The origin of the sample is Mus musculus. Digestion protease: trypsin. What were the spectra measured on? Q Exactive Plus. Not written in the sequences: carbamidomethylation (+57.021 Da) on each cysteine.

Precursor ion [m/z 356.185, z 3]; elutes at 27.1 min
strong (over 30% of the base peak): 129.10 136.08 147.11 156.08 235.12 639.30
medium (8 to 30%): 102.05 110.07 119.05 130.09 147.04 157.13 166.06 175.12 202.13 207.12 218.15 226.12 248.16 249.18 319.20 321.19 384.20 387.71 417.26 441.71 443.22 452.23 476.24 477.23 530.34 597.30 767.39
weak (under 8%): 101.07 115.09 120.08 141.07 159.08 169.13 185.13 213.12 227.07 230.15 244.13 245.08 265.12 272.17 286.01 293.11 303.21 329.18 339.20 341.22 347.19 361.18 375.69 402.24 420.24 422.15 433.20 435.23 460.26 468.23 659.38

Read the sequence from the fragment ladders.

A neutral mass of 1065.533 Da follows from the precursor at m/z 356.185 with charge 3+.

For the y series, read from the C-terminus and start from water plus a proton (19.018):
y1 147.11: +128.09 = K
y2 218.15: +71.04 = A
y3 347.19: +129.04 = E
y4 476.24: +129.05 = E
y5 639.30: +163.06 = Y
y6 767.39: +128.09 = K
From the last y ion to the intact peptide (MH+): 299.15 = a gap consistent with L/I + W

These steps get as far as <gap 299.15>KYEEAK, leaving the gaps open.

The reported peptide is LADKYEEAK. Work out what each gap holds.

The gap of 299.15 is LAD, calculated 299.148.
Whole peptide: calculated 1065.534 Da, measured 1065.533.

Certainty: 99%
Annotated peaks: 102.05 (imm. E) | 129.10 (y(1)-H2O) | 130.09 (y(1)-NH3) | 136.08 (imm. Y) | 147.11 (y(1)) | 157.13 (a(2)) | 185.13 (b(2)) | 218.15 (y(2)) | 329.18 (y(3)-H2O) | 347.19 (y(3)) | 375.69 (y(6)-NH3²⁺) | 384.20 (y(6)²⁺) | 422.15 (YEE internal) | 433.20 (y(7)-NH3²⁺) | 441.71 (y(7)²⁺) | 468.23 (y(8)-H2O²⁺) | 476.24 (y(4)) | 477.23 (y(8)²⁺) | 639.30 (y(5)) | 767.39 (y(6))